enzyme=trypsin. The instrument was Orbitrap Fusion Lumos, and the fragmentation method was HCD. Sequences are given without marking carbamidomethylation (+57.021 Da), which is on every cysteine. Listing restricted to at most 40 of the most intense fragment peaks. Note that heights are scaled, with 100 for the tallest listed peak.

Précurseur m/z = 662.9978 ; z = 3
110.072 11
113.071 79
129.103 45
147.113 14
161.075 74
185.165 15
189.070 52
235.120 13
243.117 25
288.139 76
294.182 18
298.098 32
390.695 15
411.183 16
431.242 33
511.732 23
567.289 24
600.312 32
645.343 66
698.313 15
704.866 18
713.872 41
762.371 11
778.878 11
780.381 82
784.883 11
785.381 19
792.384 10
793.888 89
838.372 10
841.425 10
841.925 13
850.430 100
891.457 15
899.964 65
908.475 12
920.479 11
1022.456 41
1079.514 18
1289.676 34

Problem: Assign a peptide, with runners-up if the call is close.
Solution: {"GMVICHPGQVKPHDHFK": "99%"}

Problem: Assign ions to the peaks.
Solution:
147.113: y1
294.182: y2
431.242: y3
780.381: y6
390.695: y6++
908.475: y7
1289.676: y11
645.343: y11++
713.872: y12++
793.888: y13++
850.430: y14++
567.289: y14+++
899.964: y15++
600.312: y15+++
189.070: b2
288.139: b3
698.313: b6
1079.514: b10
778.878: b14++
129.103: y1-H2O
762.371: y6-H2O
891.457: y7-NH3
704.866: y12-H2O++
784.883: y13-H2O++
785.381: y13-NH3++
841.425: y14-H2O++
841.925: y14-NH3++
161.075: a2
235.120: int(HP)
298.098: int(CH)
411.183: int(ICH)
110.072: immonium H